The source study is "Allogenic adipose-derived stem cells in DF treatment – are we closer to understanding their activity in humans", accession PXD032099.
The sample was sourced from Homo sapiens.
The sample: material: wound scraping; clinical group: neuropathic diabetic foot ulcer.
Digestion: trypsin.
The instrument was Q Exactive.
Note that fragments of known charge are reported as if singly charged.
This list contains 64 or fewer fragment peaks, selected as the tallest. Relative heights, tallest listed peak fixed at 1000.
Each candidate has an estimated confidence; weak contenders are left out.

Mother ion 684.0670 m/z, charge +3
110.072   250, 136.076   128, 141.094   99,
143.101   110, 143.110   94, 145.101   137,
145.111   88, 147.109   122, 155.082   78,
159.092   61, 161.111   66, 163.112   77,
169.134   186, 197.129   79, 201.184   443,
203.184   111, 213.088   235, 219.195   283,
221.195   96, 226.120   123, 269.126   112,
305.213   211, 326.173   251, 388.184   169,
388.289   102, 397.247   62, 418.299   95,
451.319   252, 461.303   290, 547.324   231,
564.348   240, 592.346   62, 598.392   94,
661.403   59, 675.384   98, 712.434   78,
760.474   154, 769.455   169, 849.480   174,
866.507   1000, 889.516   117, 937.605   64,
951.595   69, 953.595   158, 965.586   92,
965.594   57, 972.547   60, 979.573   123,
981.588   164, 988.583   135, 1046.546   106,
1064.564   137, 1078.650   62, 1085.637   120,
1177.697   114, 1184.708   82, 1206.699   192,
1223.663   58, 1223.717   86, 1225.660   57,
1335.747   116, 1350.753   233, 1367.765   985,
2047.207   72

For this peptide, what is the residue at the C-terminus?
K = lysine.

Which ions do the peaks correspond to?
451.319: y1, 598.392: y2, 712.434: y3, 769.455: y4, 866.507: y5, 965.586: y6, 1078.650: y7, 564.348: b2, 661.403: b3, 760.474: b4, 972.547: b6, 1085.637: b7, 1184.708: b8, 849.480: y5-NH3, 547.324: b2-NH3, 269.126: internal-PGN, 326.173: internal-PDL, 305.213: tag ion

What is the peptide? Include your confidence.
MK(+304.21)PVPDLVPGNFK(+304.21) - firm

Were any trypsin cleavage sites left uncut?
Zero missed sites.

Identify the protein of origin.
Fibrinogen alpha chain (FGA, P02671), residues 226 to 238.

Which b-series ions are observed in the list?
b2, b3, b4, b6, b7 and b8.